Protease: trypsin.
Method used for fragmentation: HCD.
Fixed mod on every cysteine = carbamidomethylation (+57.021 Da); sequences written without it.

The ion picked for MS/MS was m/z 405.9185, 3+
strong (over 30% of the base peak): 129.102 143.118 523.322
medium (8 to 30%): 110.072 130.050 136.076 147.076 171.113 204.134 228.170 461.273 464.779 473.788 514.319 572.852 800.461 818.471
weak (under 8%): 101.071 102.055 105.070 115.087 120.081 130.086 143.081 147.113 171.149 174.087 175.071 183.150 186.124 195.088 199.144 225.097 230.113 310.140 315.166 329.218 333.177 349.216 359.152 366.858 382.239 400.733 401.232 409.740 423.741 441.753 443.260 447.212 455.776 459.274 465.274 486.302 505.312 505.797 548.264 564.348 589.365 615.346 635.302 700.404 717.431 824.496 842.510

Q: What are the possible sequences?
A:
1. AVVKTQKKEGK	99%

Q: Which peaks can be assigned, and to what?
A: 101.071 = Q immonium | 102.055 = E immonium | 129.102 = y1-H2O | 130.086 = y1-NH3 | 143.118 = a2 | 147.113 = y1 | 171.113 = b2 | 171.149 = int VV-CO | 186.124 = y2-H2O | 199.144 = int VV | 204.134 = y2 | 228.170 = int VK | 230.113 = int TQ | 315.166 = y3-H2O | 329.218 = int VKT | 333.177 = y3 | 349.216 = y9³⁺ | 382.239 = y10³⁺ | 400.733 = y7-H2O²⁺ | 401.232 = y7-H2O²⁺ 13C | 409.740 = y7²⁺ | 443.260 = y4-H2O | 461.273 = y4 | 464.779 = y8-H2O²⁺ | 465.274 = y8-NH3²⁺ | 473.788 = y8²⁺ | 486.302 = int KTQK | 514.319 = y9-H2O²⁺ | 523.322 = y9²⁺ | 564.348 = y10-NH3²⁺ | 572.852 = y10²⁺ | 589.365 = y5 | 700.404 = y6-NH3 | 717.431 = y6 | 800.461 = y7-H2O | 818.471 = y7